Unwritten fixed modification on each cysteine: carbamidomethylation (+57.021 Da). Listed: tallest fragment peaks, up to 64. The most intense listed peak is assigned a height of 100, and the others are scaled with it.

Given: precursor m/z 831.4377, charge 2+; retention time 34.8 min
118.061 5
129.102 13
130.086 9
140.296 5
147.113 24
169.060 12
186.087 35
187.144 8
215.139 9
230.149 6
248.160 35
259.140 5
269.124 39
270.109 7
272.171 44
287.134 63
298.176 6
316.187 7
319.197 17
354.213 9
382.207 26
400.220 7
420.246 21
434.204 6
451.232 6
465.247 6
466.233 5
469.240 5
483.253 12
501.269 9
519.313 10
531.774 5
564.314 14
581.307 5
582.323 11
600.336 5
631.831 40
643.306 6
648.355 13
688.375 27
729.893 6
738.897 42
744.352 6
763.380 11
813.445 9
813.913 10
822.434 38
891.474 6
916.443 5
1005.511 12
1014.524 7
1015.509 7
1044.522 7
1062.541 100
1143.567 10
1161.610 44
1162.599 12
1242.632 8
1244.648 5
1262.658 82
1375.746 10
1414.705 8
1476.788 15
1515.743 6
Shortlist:
#1 GQTITVGNKDEVTATK [0.99]
Mods: none | Molecular formula: C69H120N20O27 | Mass error: -1.4 ppm | Intensity explained: 84% | Backbone bonds with an ion: 14 of 15 | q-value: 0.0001 | Species: Marchantia polymorpha | Stretches of unproven order: G1-Q2
Marked peaks: 129.102 y(1)-H2O+ | 130.086 y(1)-NH3+ | 147.113 y(1)+ | 169.060 b(2)-NH3+ | 186.087 b(2)+ | 187.144 internal-TI-CO | 215.139 internal-TI | 230.149 y(2)-H2O+ | 248.160 y(2)+ | 259.140 a(3)+ | 269.124 b(3)-H2O+ | 270.109 b(3)-NH3+ | 287.134 b(3)+ | 298.176 internal-TIT-H2O | 316.187 internal-TIT | 319.197 y(3)+ | 382.207 b(4)-H2O+ | 400.220 b(4)+ | 420.246 y(4)+ | 483.253 b(5)-H2O+ | 501.269 b(5)+ | 519.313 y(5)+ | 531.774 y(10)++ | 581.307 y(11)++ | 582.323 b(6)-H2O+ | 600.336 b(6)+ | 631.831 y(12)++ | 648.355 y(6)+ | 688.375 y(13)++ | 729.893 y(14)-H2O++ | 738.897 y(14)++ | 763.380 y(7)+ | 822.434 parent-H2O++ | 891.474 y(8)+ | 1005.511 y(9)+ | 1014.524 b(10)+ | 1044.522 y(10)-H2O+ | 1062.541 y(10)+ | 1143.567 b(11)+ | 1161.610 y(11)+ | 1242.632 b(12)+ | 1244.648 y(12)-H2O+ | 1262.658 y(12)+ | 1375.746 y(13)+ | 1414.705 b(14)+ | 1476.788 y(14)+

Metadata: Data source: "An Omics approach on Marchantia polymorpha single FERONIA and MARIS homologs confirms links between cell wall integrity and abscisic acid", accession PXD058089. The sample was sourced from Marchantia polymorpha. Recorded for this sample: run type: fraction series; material: thallus with rhizoids; pooled conditions: Tak-1, Tak-2, Mpfer-1, Mpmri-1; extract: strong cation exchange fractionation; fraction: SCX fraction 5. Protein digestion was performed with trypsin. How were the spectra acquired? On Q Exactive Plus, using HCD.